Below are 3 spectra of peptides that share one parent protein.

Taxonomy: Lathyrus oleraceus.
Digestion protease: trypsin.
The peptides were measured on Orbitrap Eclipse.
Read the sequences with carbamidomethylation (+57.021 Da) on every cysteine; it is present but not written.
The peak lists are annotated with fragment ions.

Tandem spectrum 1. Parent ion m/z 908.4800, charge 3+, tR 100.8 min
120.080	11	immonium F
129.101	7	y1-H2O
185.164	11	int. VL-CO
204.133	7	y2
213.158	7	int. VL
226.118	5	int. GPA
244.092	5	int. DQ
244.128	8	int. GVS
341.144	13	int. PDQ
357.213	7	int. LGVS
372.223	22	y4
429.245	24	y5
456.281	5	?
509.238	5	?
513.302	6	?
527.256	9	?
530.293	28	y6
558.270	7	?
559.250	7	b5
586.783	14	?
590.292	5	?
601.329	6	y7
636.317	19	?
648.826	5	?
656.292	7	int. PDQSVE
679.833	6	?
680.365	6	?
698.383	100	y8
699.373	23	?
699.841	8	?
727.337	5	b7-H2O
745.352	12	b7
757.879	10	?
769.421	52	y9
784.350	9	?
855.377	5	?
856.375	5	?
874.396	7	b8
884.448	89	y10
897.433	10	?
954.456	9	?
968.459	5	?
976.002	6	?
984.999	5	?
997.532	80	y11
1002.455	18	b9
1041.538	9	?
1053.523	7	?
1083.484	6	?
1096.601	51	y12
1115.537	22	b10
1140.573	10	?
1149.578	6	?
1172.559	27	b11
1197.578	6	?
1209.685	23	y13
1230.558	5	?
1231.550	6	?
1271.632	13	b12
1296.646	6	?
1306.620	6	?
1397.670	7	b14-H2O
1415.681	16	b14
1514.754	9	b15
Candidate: FAPDQSVEQLGVSGVLVLDAPATGPAGK
Probability: 99%

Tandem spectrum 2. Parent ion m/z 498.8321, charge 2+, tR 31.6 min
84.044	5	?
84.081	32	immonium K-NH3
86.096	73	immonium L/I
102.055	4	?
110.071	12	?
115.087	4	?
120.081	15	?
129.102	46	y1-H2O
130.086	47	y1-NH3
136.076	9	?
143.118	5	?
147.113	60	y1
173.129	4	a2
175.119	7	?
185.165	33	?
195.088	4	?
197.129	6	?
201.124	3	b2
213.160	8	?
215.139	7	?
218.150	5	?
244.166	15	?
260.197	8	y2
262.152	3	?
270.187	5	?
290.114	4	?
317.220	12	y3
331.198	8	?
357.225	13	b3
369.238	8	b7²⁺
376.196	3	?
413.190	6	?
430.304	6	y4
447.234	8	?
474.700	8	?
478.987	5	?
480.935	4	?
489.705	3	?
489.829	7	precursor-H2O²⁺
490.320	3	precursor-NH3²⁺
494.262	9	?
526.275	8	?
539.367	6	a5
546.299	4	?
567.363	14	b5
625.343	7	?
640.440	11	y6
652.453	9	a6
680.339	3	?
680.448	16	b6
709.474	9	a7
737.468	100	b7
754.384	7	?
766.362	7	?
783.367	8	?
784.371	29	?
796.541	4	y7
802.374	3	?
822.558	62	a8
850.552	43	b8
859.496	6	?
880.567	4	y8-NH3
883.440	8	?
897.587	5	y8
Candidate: VTRPILGIK
Probability: 99%

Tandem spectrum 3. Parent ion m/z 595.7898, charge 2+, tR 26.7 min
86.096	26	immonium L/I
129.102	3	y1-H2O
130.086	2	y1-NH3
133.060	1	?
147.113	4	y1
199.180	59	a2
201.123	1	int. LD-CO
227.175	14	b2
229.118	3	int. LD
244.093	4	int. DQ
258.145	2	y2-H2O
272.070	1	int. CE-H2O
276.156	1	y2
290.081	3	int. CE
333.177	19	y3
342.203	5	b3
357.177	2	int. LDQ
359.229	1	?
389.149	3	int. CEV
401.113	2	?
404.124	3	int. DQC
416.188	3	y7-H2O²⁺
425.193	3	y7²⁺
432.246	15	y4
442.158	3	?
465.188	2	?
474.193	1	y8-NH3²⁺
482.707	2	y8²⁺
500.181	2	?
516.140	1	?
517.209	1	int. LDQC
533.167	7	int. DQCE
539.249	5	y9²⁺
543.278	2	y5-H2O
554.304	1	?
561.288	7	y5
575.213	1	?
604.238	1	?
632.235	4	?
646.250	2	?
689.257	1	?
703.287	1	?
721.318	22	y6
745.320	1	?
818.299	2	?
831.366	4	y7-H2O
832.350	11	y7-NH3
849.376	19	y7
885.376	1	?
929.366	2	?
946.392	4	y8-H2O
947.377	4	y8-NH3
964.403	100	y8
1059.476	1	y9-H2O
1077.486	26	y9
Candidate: ILDQCEVGEK
Probability: 99%

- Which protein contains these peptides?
  Protease Do-like 1 (KIW84_011471, A0A9D5GUQ2, Pisum sativum).

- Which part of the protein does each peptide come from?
  VTRPILGIK (329-337), FAPDQSVEQLGVSGVLVLDAPATGPAGK (338-365), ILDQCEVGEK (402-411).

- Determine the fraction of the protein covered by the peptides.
  The sequence coverage is 47 of 436 residues, equal to 11%.